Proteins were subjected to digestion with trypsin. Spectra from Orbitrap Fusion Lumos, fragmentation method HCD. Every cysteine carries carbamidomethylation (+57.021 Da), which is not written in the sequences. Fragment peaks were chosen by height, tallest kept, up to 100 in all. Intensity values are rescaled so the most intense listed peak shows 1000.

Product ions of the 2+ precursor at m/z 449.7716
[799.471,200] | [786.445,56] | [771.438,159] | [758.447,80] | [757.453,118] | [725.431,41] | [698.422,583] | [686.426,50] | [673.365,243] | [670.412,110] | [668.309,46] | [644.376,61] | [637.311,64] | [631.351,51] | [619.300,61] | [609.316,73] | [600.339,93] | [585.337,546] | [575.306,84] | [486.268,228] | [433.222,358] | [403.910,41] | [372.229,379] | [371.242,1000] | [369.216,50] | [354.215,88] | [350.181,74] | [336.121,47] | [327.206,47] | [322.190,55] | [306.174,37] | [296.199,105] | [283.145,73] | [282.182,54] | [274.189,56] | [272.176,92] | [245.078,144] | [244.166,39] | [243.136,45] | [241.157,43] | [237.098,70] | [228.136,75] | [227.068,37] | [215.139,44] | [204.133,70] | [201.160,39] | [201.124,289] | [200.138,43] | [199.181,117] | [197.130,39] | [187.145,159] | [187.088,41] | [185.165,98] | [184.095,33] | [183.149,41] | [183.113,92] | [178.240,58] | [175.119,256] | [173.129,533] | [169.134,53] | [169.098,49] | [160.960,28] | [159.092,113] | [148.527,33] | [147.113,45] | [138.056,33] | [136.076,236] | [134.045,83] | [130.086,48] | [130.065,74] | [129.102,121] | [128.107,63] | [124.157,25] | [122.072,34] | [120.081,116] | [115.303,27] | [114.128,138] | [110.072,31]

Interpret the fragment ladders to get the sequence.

Precursor (2+) at m/z 449.7716: neutral mass 897.529 Da.

Start at 19.018 (water plus a proton) and follow the y series from the C-terminus:
y1 175.119: +156.101 = R
y2 274.189: +99.070 = V
y3 371.242: +97.053 = P
y4 486.268: +115.026 = D
y5 585.337: +99.069 = V
y6 698.422: +113.085 = L/I
y7 799.471: +101.049 = T
The last y ion falls 99.06 short of MH+, which corresponds to V

The matched sequence, VTIVDPVR, has a theoretical mass of 897.528 Da. Telling L from I takes more than these masses.

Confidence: 0.99
Annotated peaks: 371.242 = y3, 698.422 = y6, 585.337 = y5, 173.129 = a2, 201.124 = b2, 175.119 = y1, 486.268 = y4, 799.471 = y7, 187.145 = TI-CO internal, 296.199 = b3-H2O, 183.113 = b2-H2O, 354.215 = y3-NH3, 274.189 = y2, 169.134 = PV-CO internal, 215.139 = TI internal, 197.130 = PV internal